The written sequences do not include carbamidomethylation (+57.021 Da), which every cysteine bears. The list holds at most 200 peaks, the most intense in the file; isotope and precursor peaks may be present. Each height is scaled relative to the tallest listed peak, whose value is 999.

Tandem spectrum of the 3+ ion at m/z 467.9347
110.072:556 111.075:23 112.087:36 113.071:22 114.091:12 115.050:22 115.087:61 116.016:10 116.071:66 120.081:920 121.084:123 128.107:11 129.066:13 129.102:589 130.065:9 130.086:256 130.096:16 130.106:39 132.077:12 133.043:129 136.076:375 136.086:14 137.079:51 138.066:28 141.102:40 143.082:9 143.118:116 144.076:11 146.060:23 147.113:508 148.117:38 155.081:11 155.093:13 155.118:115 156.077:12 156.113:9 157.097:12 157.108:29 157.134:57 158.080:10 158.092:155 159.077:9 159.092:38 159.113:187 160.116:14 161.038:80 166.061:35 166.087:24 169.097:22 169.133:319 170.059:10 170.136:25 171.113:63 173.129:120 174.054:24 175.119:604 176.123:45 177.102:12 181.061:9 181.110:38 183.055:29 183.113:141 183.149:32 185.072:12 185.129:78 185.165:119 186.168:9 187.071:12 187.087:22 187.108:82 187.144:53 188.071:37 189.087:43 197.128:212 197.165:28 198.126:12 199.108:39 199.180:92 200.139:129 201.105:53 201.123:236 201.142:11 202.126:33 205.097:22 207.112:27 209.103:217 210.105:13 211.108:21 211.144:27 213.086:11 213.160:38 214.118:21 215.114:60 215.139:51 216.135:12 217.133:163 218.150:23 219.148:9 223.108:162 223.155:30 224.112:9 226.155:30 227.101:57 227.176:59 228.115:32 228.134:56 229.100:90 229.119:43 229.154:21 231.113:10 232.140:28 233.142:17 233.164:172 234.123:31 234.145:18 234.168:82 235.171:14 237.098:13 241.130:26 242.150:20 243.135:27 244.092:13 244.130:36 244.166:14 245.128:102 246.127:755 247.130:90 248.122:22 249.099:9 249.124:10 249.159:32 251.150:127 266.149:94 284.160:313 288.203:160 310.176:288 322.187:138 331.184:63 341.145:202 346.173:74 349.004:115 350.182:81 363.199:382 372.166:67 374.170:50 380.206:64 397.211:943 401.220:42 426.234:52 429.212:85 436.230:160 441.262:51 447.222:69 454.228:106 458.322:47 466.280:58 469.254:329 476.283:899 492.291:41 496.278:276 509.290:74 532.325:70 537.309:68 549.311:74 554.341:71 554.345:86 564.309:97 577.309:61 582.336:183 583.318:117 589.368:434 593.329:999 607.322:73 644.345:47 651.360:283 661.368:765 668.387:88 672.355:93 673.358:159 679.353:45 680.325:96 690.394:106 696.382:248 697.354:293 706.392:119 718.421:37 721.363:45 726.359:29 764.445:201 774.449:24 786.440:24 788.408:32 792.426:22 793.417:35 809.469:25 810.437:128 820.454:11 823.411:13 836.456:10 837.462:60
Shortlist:
  FLHALNLPVSYK: near certain
Mods: none | Molecular formula: C68H104N16O16 | Theoretical neutral mass: 1400.7816 Da | Error: +0.5 ppm | Bonds covered: 7 of 11 | Measured neutral mass: 1400.782 Da
Ions assigned: y5 593.33, y3 397.21, Imm-F 120.08, y1-H2O 129.10, Imm-H 110.07, y1 147.11, Imm-Y 136.08, int. PVS 284.16, y2 310.18, y4 496.28, y1-NH3 130.09, b6 696.38, b5 582.34, a2 233.16, int. HALN 436.23, int. LHA 322.19, Imm-F+i 121.08, int. PVS-H2O 266.15, a6 668.39, a5 554.35, int. PVSY 447.22, b3-H2O 380.21, Imm-Y+i 137.08, b6-NH3 679.35, y3(2+) 199.11, y1+i 148.12, b7 809.47, Imm-H+i 111.08, y7 820.45

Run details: The study covers Spodoptera frugiperda and Trichoplusia ni. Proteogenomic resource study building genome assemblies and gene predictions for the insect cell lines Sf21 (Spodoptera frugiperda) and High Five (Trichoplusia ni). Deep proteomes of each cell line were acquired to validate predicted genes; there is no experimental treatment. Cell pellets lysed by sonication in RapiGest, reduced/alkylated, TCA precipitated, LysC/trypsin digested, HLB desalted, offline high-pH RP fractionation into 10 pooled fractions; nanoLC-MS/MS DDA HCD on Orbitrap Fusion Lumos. Experimental condition: strain: Sf21; material: cells; extract: tryptic peptides, high pH reversed-phase prefractionated; method: MaxQuant Andromeda peak list, HCD FTMS. Peptides were generated by digestion with trypsin. Fragment peaks have been charge-reduced to 1+ wherever their charge could be determined.